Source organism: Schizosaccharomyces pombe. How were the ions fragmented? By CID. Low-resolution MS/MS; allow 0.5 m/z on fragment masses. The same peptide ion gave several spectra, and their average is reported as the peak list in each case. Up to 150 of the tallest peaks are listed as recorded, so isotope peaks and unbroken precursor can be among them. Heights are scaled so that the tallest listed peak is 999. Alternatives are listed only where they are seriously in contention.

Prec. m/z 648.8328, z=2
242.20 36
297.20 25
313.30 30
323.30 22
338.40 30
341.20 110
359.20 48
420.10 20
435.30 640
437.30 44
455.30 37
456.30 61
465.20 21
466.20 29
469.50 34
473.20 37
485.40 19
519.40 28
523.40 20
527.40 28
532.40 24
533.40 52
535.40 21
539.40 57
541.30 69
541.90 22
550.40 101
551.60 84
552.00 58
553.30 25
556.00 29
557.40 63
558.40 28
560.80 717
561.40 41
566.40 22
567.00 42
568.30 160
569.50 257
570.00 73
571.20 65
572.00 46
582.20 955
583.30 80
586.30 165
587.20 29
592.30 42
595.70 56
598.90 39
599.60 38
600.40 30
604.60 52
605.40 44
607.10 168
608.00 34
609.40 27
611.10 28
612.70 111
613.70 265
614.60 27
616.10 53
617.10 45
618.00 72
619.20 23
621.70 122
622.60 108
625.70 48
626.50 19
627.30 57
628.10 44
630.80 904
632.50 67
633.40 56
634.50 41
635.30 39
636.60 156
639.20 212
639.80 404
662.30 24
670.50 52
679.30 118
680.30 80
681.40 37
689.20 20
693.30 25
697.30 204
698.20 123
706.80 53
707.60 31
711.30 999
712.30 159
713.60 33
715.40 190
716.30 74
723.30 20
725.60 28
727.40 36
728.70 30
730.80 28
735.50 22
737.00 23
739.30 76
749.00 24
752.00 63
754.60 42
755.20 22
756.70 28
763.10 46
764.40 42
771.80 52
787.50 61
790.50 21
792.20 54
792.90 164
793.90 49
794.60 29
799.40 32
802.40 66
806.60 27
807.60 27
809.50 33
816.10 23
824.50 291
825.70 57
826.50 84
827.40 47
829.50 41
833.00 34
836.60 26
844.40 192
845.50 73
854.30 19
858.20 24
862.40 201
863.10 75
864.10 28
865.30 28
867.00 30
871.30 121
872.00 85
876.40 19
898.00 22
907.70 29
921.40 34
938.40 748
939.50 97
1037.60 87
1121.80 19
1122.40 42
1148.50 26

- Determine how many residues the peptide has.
  The peptide is 11 residues long.

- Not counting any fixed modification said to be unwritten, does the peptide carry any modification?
  No, none.

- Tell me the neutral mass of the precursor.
  Computed: 1295.651 Da. Method: (m/z − 1.00728) × 2.

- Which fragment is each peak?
  y3 = 435.30 | y4 = 582.20 | y5 = 711.30 | y6 = 824.50 | y7 = 938.40 | y8 = 1037.60 | b4 = 359.20 | b5 = 473.20 | b6 = 586.30 | b7 = 715.40 | b8 = 862.40 | y9-18^2 = 560.80 | b4-18 = 341.20 | b6-18 = 568.30 | b7-18 = 697.30 | b8-18 = 844.40 | p-18^2 = 639.80 | y4 iso1 = 583.30 | b6 iso1 = 587.20 | y5 iso1 = 712.30 | b7 iso1 = 716.30 | y7 iso1 = 939.50

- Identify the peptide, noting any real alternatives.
  - ASTVNIEFPYR - near certain, 99%